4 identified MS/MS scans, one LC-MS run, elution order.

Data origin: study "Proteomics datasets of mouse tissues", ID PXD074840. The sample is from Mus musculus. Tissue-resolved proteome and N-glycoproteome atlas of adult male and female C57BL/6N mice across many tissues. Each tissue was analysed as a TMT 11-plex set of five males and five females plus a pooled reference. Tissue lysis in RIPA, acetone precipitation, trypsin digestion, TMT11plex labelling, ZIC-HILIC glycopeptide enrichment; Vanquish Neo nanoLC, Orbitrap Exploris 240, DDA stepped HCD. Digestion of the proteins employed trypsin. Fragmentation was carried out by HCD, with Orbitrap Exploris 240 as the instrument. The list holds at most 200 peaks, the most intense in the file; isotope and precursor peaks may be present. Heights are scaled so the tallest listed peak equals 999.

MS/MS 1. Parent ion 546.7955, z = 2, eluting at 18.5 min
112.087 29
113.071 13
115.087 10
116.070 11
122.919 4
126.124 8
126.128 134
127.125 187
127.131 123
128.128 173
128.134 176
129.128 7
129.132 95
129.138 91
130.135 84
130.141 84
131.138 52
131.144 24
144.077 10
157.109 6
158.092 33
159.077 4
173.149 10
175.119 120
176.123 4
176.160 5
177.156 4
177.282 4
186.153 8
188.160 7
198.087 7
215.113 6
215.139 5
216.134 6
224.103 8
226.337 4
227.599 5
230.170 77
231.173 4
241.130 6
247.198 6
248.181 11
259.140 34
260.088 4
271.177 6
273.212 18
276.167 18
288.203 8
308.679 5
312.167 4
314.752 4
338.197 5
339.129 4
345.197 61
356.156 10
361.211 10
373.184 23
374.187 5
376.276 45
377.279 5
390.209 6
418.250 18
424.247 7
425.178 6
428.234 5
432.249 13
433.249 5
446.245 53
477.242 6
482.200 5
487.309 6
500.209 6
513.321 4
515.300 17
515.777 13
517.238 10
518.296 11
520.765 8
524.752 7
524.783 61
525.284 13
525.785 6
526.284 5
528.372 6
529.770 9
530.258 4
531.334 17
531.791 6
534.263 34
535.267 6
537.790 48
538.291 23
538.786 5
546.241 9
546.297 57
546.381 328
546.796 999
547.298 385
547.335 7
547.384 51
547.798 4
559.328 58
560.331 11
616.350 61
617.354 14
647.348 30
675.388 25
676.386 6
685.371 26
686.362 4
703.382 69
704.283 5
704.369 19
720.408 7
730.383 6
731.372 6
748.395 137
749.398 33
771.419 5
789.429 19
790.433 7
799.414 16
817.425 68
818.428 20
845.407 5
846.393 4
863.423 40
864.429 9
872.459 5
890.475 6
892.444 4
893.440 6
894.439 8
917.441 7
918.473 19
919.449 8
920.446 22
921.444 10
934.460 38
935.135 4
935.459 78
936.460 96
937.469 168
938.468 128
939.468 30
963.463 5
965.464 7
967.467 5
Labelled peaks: 112.087 is imm. R-NH3, 126.124 is reporter, 126.128 is reporter, 127.125 is reporter, 127.131 is reporter, 128.128 is reporter, 128.134 is reporter, 129.128 is reporter, 129.132 is reporter, 129.138 is reporter, 130.135 is reporter, 130.141 is reporter, 131.138 is reporter, 131.144 is reporter, 157.109 is y(1)-H2O, 158.092 is y(1)-NH3, 175.119 is y(1), 176.123 is y(1) 13C, 215.139 is int(TL), 230.170 is intact tag, 231.173 is intact tag 13C, 259.140 is y(2)-NH3, 276.167 is y(2), 345.197 is b(1), 373.184 is y(3)-NH3, 374.187 is y(3)-NH3 13C, 390.209 is y(3), 418.250 is a(2), 428.234 is b(2)-H2O, 446.245 is b(2), 477.242 is y(4), 517.238 is y(5)-NH3, 531.334 is a(3), 534.263 is y(5), 535.267 is y(5) 13C, 537.790 is precursor-H2O++, 538.291 is precursor-H2O++ 13C, 546.796 is precursor++, 547.298 is precursor++ 13C, 547.798 is precursor++ 13C2, 559.328 is b(3), 560.331 is b(3) 13C, 616.350 is b(4), 617.354 is b(4) 13C, 647.348 is y(6), 675.388 is a(5), 676.386 is a(5) 13C, 685.371 is b(5)-H2O, 703.382 is b(5), 730.383 is y(7)-H2O, 731.372 is y(7)-NH3, 748.395 is y(7), 749.398 is y(7) 13C, 789.429 is a(6), 790.433 is a(6) 13C, 799.414 is b(6)-H2O, 817.425 is b(6), 818.428 is b(6) 13C, 890.475 is a(7), 918.473 is b(7)
First choice: [TMT6plex]-DTLGSNTR
Confidence in the match: very high, 99%
Chemical formula: C41[13C]4H78N13[15N]O17; Observed mass: 1091.576 Da; Residues whose order the peaks leave open: none

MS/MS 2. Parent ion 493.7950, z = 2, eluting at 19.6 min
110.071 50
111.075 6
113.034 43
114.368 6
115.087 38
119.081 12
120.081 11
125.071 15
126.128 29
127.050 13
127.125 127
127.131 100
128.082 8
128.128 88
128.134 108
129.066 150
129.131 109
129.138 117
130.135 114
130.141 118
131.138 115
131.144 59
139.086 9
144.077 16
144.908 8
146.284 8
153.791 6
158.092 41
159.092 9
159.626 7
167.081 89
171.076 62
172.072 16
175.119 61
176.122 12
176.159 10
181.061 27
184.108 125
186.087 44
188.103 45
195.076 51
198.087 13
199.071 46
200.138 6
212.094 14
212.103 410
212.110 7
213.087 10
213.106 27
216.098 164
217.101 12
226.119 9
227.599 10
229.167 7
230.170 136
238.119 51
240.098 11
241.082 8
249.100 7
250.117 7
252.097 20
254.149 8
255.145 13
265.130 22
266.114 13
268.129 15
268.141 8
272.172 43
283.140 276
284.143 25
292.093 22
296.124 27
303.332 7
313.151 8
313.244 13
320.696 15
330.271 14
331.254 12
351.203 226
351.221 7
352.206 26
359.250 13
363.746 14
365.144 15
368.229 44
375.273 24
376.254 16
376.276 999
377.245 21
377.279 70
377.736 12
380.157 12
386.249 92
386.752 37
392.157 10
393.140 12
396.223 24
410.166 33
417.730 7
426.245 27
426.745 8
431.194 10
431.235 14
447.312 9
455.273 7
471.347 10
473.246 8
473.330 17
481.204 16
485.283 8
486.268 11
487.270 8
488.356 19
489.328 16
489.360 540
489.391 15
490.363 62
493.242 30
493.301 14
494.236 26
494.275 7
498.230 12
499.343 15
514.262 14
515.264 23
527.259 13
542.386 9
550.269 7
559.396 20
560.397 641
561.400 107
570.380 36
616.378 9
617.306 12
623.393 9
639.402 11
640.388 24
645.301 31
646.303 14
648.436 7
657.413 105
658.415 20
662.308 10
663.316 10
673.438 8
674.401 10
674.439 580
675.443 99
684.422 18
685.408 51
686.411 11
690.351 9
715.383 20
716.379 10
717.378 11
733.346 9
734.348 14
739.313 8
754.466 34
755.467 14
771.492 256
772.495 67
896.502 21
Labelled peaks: 126.128 is reporter, 127.125 is reporter, 127.131 is reporter, 128.128 is reporter, 128.134 is reporter, 129.131 is reporter, 129.138 is reporter, 130.135 is reporter, 130.141 is reporter, 131.138 is reporter, 131.144 is reporter, 158.092 is int(NA-CO), 184.108 is int(NP-CO), 186.087 is int(NA), 188.103 is a(2), 198.087 is b(2)-H2O, 199.071 is b(2)-NH3, 212.103 is int(NP), 213.106 is int(NP) 13C, 216.098 is b(2), 217.101 is b(2) 13C, 230.170 is intact tag, 283.140 is int(PNA), 284.143 is int(PNA) 13C, 296.124 is b(3)-NH3, 313.151 is b(3), 359.250 is y(1)-NH3, 376.276 is y(1), 377.279 is y(1) 13C, 377.736 is y(5)-NH3++, 386.249 is y(5)++, 386.752 is y(5)++ 13C, 396.223 is int(PNAI), 410.166 is b(4)-NH3, 471.347 is y(2)-H2O, 481.204 is b(5)-NH3, 485.283 is precursor-NH3++, 489.360 is y(2), 490.363 is y(2) 13C, 498.230 is b(5), 542.386 is y(3)-H2O, 560.397 is y(3), 561.400 is y(3) 13C, 657.413 is y(4)-NH3, 658.415 is y(4)-NH3 13C, 674.439 is y(4), 675.443 is y(4) 13C, 754.466 is y(5)-NH3, 755.467 is y(5)-NH3 13C, 771.492 is y(5), 772.495 is y(5) 13C
First choice: TNPNAIK[TMT6plex]
Confidence in the match: very high, 98%
Chemical formula: C40[13C]4H76N11[15N]O13; Observed mass: 985.575 Da; Residues whose order the peaks leave open: T1-N2

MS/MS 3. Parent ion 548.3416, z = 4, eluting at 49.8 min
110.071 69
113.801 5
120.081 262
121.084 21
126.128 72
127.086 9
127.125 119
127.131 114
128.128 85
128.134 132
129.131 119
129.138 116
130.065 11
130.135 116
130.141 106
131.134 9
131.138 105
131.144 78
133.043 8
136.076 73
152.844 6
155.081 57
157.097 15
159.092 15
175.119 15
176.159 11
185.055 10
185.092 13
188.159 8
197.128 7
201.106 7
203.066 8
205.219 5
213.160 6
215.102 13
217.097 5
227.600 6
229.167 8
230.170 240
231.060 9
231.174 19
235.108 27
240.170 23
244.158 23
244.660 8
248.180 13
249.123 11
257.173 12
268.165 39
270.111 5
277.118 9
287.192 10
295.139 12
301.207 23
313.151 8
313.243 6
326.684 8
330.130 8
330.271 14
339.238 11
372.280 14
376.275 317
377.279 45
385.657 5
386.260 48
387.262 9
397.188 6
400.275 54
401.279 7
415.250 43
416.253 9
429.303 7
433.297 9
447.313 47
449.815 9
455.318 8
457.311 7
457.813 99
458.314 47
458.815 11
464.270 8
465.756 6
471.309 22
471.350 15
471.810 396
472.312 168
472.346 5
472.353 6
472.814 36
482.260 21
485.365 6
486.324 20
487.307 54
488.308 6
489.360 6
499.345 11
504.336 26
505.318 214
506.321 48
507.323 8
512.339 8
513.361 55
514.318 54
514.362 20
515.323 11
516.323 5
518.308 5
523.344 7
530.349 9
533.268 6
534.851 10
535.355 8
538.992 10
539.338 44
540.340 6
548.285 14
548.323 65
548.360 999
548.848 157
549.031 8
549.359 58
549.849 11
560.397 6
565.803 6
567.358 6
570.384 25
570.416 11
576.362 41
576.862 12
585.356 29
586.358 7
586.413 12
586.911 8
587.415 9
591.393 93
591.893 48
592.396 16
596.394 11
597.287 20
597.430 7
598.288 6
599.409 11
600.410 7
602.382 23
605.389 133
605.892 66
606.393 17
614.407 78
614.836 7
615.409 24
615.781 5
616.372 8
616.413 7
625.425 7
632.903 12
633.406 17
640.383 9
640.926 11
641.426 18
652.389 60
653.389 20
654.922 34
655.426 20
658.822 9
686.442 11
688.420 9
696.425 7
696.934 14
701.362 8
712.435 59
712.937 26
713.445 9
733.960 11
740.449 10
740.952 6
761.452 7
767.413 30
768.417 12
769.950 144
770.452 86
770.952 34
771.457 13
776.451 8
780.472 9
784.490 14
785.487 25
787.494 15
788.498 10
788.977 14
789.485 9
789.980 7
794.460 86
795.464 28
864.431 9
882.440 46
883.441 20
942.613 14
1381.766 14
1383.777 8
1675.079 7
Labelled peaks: 126.128 is reporter, 127.125 is reporter, 127.131 is reporter, 128.128 is reporter, 128.134 is reporter, 129.131 is reporter, 129.138 is reporter, 130.135 is reporter, 130.141 is reporter, 131.134 is reporter, 131.138 is reporter, 131.144 is reporter, 136.076 is imm. Y, 230.170 is intact tag, 231.174 is intact tag 13C, 287.192 is b(1), 295.139 is int(PSQ-H2O), 313.151 is int(PSQ), 372.280 is a(2), 376.275 is y(1), 377.279 is y(1) 13C, 400.275 is b(2), 401.279 is b(2) 13C, 485.365 is a(3), 512.339 is int(K[TMT6plex]PG), 513.361 is b(3), 514.362 is b(3) 13C, 539.338 is y(2), 540.340 is y(2) 13C, 567.358 is y(6)-H2O++, 576.362 is y(6)++, 576.862 is y(6)++ 13C, 586.413 is a(4), 587.415 is a(4) 13C, 596.394 is b(4)-H2O, 599.409 is int(QIK[TMT6plex]), 600.410 is int(QIK[TMT6plex]) 13C, 614.407 is b(4), 615.409 is b(4) 13C, 616.413 is b(4) 13C2, 625.425 is int(IK[TMT6plex]PG), 632.903 is y(7)++, 633.406 is y(7)++ 13C, 640.383 is y(3), 686.442 is int(SQIK[TMT6plex]), 688.420 is y(8)-NH3++, 696.934 is y(8)++, 740.449 is y(9)++, 740.952 is y(9)++ 13C, 776.451 is y(5)-H2O, 788.977 is y(10)++, 789.485 is y(10)++ 13C, 789.980 is y(10)++ 13C2, 794.460 is y(5), 795.464 is y(5) 13C
First choice: [TMT6plex]-GLLTPSQIK[TMT6plex]PGTYK[TMT6plex]
Confidence in the match: very high, 99%
Chemical formula: C93[13C]12H175N20[15N]3O26; Observed mass: 2189.337 Da; Residues whose order the peaks leave open: P10-G11

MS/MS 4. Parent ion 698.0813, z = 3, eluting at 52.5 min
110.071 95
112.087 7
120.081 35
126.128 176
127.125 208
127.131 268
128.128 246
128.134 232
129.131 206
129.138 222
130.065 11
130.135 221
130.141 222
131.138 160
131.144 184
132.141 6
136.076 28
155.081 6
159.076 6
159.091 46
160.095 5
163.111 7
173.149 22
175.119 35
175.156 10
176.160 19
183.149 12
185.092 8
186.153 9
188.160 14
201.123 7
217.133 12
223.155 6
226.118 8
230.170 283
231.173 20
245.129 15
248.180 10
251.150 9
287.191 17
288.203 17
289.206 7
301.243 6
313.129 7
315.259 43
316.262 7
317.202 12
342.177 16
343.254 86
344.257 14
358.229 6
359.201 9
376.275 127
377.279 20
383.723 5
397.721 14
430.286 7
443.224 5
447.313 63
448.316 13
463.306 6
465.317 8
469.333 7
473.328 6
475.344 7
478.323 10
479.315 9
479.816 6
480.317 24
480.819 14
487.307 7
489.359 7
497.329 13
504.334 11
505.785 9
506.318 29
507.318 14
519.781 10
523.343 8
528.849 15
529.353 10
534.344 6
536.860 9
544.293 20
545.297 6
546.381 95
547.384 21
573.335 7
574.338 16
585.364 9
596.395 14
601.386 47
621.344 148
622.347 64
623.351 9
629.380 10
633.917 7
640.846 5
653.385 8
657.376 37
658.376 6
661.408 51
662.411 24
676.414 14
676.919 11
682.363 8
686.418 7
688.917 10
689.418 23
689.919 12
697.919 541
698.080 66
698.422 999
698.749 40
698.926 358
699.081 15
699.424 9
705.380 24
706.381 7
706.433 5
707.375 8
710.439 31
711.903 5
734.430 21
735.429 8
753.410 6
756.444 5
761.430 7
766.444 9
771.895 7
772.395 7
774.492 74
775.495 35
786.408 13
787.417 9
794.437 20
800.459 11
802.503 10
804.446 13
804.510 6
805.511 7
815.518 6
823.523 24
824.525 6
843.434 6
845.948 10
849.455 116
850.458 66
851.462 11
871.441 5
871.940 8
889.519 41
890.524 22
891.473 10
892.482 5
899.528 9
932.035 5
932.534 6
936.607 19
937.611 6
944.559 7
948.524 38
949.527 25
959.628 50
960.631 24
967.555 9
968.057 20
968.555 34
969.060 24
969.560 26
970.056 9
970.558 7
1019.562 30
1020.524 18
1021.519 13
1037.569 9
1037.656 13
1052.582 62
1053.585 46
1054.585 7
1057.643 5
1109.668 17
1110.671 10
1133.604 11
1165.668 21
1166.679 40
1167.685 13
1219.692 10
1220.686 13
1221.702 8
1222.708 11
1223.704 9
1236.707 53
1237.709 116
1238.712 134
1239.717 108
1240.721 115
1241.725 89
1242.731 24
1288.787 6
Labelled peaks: 126.128 is reporter, 127.125 is reporter, 127.131 is reporter, 128.128 is reporter, 128.134 is reporter, 129.131 is reporter, 129.138 is reporter, 130.135 is reporter, 130.141 is reporter, 131.138 is reporter, 131.144 is reporter, 132.141 is reporter 13C, 230.170 is intact tag, 231.173 is intact tag 13C, 317.202 is b(1), 376.275 is y(1), 377.279 is y(1) 13C, 430.286 is b(2), 480.317 is y(4)++, 480.819 is y(4)++ 13C, 487.307 is b(3), 536.860 is y(5)++, 574.338 is b(4), 601.386 is y(6)++, 698.080 is precursor+++, 705.380 is b(5), 706.381 is b(5) 13C, 804.446 is b(6), 891.473 is b(7), 892.482 is b(7) 13C, 959.628 is y(4), 960.631 is y(4) 13C, 1020.524 is b(8), 1021.519 is b(8) 13C, 1133.604 is b(9), 1288.787 is y(7)
First choice: [TMT6plex]-SLGSMVSEIPEK[TMT6plex]K[TMT6plex]
Confidence in the match: high, 90%
Chemical formula: C84[13C]12H165N18[15N]3O27S; Observed mass: 2091.222 Da; Residues whose order the peaks leave open: P10-K12